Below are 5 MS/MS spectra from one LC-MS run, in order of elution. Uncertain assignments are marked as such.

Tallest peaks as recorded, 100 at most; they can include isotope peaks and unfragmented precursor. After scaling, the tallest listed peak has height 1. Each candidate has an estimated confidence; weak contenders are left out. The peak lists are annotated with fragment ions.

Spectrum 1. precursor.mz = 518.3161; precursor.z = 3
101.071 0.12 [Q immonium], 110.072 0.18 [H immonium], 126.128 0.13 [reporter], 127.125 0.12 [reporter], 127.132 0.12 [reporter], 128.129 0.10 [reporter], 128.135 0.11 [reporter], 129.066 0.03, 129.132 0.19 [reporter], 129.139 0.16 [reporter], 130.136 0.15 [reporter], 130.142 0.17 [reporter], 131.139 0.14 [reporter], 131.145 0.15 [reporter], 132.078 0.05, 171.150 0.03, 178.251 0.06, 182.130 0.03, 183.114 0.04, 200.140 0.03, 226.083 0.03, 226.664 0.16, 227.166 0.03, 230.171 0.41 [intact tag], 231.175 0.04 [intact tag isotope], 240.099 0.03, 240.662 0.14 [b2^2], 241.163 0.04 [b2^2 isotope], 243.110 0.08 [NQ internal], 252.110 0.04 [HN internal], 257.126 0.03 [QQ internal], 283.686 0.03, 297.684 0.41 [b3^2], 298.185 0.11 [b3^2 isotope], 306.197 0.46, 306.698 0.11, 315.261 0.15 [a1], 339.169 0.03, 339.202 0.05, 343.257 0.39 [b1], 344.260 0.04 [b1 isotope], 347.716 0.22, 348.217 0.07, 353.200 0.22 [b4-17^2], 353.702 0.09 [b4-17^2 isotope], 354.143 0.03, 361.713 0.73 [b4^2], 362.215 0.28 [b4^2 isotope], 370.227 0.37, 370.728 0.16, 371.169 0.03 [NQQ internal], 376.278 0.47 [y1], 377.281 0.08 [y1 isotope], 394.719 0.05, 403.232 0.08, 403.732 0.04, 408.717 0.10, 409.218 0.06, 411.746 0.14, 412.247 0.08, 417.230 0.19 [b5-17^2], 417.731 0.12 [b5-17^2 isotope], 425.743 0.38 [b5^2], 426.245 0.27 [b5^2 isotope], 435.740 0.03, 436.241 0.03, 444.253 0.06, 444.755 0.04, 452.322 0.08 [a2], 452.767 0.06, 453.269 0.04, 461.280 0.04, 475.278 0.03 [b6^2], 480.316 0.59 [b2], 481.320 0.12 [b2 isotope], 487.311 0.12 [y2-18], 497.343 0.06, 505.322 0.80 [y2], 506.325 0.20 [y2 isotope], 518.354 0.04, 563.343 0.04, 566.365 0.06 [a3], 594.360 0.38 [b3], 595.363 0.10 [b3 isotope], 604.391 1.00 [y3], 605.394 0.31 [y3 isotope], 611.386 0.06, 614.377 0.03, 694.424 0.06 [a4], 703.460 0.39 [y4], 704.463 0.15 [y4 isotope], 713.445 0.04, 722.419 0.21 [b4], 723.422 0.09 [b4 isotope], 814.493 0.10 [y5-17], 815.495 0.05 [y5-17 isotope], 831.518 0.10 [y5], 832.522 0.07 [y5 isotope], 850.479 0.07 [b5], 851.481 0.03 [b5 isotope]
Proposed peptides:
1. (+229.16)-IHNQQVVEK(+229.16) [0.99]
PTMs: a TMT 6/10/11-plex tag on the N-terminus and a TMT 6/10/11-plex tag on K9; Neutral mass: 1551.926 Da; Peptide ends: one end was not made by the enzyme

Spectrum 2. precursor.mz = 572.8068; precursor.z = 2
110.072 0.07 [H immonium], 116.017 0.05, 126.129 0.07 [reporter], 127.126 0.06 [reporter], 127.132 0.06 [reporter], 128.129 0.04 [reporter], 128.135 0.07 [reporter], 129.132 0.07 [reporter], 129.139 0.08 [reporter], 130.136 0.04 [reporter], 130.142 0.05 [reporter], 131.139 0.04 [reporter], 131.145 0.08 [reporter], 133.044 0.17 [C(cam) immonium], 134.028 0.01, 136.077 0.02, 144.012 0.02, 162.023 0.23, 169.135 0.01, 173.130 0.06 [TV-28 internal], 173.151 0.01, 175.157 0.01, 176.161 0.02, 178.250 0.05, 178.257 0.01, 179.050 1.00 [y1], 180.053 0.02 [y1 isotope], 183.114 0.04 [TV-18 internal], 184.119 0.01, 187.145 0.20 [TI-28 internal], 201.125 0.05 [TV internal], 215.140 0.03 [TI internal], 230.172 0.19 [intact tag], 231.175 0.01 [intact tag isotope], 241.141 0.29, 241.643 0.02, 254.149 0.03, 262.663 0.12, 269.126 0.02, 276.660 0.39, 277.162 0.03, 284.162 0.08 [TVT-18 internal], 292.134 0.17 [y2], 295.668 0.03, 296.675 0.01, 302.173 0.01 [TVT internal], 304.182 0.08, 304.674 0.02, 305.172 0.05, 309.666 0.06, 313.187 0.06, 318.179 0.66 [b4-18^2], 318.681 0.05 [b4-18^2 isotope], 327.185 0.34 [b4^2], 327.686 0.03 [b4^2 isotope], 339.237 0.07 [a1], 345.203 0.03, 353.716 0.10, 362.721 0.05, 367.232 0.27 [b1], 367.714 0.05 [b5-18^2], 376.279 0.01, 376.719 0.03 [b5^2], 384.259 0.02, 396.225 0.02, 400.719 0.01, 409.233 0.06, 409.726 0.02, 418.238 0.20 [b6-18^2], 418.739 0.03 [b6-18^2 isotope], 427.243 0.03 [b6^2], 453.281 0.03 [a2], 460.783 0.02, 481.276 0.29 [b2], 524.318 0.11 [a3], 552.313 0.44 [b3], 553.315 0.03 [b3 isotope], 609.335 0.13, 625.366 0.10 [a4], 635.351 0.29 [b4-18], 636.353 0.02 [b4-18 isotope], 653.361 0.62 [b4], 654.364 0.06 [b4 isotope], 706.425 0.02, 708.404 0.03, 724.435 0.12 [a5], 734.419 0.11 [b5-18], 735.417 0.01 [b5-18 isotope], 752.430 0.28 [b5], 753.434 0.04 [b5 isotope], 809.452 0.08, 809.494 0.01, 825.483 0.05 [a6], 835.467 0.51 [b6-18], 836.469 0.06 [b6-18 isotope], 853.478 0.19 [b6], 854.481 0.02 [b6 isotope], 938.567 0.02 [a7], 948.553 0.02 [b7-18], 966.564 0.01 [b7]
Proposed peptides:
1. (+229.16)-HNATVTIC(+57.02) [0.99]
PTMs: a TMT 6/10/11-plex tag on the N-terminus and carbamidomethylation on C8; Neutral mass: 1143.599 Da; Peptide ends: one end was not made by the enzyme

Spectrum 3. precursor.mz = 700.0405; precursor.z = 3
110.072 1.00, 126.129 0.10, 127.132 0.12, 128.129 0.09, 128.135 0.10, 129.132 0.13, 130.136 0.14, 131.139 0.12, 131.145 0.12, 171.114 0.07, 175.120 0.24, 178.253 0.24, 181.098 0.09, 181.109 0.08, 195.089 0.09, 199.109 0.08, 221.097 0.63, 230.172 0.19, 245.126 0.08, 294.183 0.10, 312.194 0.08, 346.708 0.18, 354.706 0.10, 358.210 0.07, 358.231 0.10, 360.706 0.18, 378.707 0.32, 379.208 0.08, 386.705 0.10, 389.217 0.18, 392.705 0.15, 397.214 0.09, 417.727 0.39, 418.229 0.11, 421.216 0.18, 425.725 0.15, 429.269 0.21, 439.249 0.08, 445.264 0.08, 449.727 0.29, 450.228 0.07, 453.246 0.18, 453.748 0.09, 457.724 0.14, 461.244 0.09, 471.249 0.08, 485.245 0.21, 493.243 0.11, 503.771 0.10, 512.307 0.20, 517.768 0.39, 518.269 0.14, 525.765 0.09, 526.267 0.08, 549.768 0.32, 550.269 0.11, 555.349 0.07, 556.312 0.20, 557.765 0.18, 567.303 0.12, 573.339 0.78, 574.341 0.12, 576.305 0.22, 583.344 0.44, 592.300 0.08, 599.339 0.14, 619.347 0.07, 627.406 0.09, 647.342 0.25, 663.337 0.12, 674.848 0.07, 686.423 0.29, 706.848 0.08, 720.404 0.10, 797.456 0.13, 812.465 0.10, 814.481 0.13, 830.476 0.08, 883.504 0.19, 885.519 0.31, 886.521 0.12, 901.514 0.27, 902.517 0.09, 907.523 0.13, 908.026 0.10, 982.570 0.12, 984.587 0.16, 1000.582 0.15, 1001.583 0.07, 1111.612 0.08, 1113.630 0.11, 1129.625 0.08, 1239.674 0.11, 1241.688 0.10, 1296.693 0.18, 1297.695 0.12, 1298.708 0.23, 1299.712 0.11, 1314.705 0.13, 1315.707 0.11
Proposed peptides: no reliable match
Neutral mass: 2097.100 Da

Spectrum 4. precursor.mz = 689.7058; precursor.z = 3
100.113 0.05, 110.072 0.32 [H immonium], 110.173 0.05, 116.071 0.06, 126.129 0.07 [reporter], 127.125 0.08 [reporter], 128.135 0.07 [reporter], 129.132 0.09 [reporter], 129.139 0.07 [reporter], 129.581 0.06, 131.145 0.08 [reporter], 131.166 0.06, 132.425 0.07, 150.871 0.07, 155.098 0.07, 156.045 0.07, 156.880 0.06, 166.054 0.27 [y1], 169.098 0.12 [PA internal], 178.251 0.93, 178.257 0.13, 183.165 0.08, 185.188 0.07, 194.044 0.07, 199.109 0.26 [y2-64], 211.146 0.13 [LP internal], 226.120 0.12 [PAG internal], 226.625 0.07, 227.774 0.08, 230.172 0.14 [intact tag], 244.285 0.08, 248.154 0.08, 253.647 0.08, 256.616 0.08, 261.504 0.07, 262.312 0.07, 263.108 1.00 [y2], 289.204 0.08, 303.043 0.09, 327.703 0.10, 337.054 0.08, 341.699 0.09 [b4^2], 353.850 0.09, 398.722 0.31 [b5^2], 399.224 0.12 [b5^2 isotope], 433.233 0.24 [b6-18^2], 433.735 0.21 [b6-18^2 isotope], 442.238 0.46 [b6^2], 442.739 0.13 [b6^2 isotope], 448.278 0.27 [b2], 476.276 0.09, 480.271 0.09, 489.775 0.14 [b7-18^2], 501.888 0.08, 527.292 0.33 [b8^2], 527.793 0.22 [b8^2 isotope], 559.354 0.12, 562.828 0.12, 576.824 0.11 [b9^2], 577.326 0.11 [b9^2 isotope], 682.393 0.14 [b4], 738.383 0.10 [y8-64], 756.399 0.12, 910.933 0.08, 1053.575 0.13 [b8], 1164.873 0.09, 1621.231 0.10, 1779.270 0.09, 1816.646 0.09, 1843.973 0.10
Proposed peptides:
1. (+229.16)-AFPHNSIGVILPAGSNPM(+15.99) [0.90]
PTMs: a TMT 6/10/11-plex tag on the N-terminus and oxidation on M18; Neutral mass: 2066.096 Da; Peptide ends: one end was not made by the enzyme

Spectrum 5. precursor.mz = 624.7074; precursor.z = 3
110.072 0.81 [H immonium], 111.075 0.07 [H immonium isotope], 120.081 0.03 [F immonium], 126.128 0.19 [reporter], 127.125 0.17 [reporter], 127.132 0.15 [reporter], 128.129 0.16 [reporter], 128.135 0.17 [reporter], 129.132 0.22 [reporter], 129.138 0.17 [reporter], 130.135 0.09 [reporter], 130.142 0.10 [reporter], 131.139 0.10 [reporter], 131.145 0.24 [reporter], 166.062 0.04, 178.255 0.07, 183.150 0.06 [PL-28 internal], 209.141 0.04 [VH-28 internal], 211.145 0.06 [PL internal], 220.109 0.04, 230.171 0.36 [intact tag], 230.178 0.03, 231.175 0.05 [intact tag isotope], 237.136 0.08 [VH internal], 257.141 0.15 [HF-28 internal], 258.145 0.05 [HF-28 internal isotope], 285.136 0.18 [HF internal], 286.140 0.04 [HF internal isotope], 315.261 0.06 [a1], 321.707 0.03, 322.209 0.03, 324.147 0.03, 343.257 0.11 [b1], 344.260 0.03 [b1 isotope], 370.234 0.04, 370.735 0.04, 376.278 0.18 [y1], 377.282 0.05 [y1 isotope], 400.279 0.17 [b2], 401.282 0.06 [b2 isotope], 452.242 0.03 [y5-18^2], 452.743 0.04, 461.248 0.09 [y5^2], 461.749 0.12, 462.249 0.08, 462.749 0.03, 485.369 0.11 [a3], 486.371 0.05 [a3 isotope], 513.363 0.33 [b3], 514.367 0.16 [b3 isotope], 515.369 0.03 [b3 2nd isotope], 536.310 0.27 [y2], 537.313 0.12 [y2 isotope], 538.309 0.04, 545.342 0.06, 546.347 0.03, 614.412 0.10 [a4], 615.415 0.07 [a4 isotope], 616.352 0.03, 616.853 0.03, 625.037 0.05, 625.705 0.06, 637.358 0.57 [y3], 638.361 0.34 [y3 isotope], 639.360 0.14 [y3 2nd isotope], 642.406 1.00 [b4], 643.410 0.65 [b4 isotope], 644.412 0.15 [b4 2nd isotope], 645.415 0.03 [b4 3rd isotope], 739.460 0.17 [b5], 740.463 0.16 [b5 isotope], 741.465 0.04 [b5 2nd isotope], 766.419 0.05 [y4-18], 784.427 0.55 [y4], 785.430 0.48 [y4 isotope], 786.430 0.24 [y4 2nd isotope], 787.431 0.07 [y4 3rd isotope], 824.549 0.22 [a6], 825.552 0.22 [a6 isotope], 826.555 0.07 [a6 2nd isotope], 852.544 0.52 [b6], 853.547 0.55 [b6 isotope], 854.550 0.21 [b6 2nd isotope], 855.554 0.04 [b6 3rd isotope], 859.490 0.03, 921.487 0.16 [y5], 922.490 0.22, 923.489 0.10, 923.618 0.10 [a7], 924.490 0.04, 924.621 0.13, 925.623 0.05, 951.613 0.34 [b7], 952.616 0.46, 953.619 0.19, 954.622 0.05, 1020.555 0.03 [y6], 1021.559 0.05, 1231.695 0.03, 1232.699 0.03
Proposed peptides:
1. (+229.16)-LGIEPLVHFTC(+57.02)K(+229.16) [0.90]
PTMs: a TMT 6/10/11-plex tag on the N-terminus, carbamidomethylation on C11 and a TMT 6/10/11-plex tag on K12; Neutral mass: 1871.100 Da

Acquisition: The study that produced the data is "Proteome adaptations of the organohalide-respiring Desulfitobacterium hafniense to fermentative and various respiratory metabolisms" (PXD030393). The specimen is from Desulfitobacterium hafniense DCB-2. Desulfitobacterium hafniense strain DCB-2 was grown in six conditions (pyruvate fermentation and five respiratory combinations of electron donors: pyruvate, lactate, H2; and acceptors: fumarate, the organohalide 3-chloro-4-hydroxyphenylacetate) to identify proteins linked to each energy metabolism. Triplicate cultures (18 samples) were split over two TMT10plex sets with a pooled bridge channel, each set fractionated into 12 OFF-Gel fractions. Conditions of this sample: strain: DCB-2; material: cells; extract: OFF-Gel peptide fraction; fraction: 09. The digestion used trypsin. Acquisition details: instrument Orbitrap Fusion Lumos, fragmentation HCD.